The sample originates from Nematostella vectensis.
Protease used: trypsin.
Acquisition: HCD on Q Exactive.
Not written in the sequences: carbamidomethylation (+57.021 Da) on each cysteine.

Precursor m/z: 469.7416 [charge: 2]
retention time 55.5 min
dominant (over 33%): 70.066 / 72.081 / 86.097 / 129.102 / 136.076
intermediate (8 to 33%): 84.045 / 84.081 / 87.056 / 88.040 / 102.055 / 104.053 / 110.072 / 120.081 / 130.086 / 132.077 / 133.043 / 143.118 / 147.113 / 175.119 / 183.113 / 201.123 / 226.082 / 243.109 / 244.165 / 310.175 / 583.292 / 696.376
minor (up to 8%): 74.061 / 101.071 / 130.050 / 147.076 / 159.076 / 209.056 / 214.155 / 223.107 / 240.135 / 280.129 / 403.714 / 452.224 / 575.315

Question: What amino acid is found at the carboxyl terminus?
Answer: That is lysine (K).

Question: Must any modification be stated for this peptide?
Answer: None to report.

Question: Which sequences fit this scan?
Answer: NQLLCYK
Estimated confidence: 95%
Also possible: none close

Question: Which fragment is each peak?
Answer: y1 (147.11), y2 (310.18), y4 (583.29), y5 (696.38), b2 (243.11), y1-H2O (129.10), y1-NH3 (130.09), b2-NH3 (226.08), a1 (87.06), imm(Q-NH3) (84.05), imm(K-NH3) (84.08), imm(L/I) (86.10), imm(Q) (101.07), imm(C(cam)) (133.04), imm(Y) (136.08)

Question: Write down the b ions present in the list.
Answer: b2.